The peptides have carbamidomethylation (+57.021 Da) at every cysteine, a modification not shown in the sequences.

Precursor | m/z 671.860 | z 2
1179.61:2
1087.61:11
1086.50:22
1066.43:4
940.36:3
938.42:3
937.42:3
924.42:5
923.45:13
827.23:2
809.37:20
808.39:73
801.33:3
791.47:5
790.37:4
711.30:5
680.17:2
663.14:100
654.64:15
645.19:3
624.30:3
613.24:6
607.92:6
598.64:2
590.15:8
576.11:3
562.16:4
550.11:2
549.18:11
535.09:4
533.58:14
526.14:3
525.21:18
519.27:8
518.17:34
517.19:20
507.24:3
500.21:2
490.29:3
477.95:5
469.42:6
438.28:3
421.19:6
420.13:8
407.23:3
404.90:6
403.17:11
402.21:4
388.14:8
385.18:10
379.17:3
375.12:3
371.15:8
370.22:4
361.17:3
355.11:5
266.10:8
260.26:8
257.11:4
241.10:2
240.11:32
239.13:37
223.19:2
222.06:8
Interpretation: QKYDPSVHQLK (very strong, 99%)
Theoretical neutral mass: 1341.7041 Da; Backbone bonds with an ion: 9 of 10; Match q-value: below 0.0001; From protein: Oligopeptide transport ATP-binding protein OppF (oppF, P24137); Residues whose order the peaks leave open: L10-K11
Fragment annotation: b2-H2O 239.13, b2 257.11, y2 260.26, y3-H2O 370.22, y3-NH3 371.15, y3 388.14, b3-H2O 402.21, b3-NH3 403.17, b3 420.13, b4-H2O 517.19, b4-NH3 518.17, b4-NH3 iso1 519.27, y4 525.21, y4 iso1 526.14, b4 535.09, y10++ 607.92, y5 624.30, parent-H2O++ 663.14, y6 711.30, y7-NH3 791.47, b7-NH3 801.33, y7 808.39, y7 iso1 809.37, y8 923.45, y8 iso1 924.42, b8-H2O 937.42, b8-NH3 938.42, b9-NH3 1066.43, y9 1086.50, y9 iso1 1087.61, b10-NH3 1179.61

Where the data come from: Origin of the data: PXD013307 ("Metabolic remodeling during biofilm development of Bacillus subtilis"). Species of origin: Bacillus subtilis subsp. subtilis NCIB 3610 = ATCC 6051 = DSM 10. Cell pellets lysed in 6 M guanidine HCl with heating, methanol precipitation, reduction/alkylation (TCEP/CAA) in urea, overnight trypsin digestion, Strata-X desalting; peptides analysed by nanoLC-MS/MS on Orbitrap instruments. The proteins were cleaved with trypsin. Frag. method: HCD. MS2 resolution: low (0.5 m/z tolerance).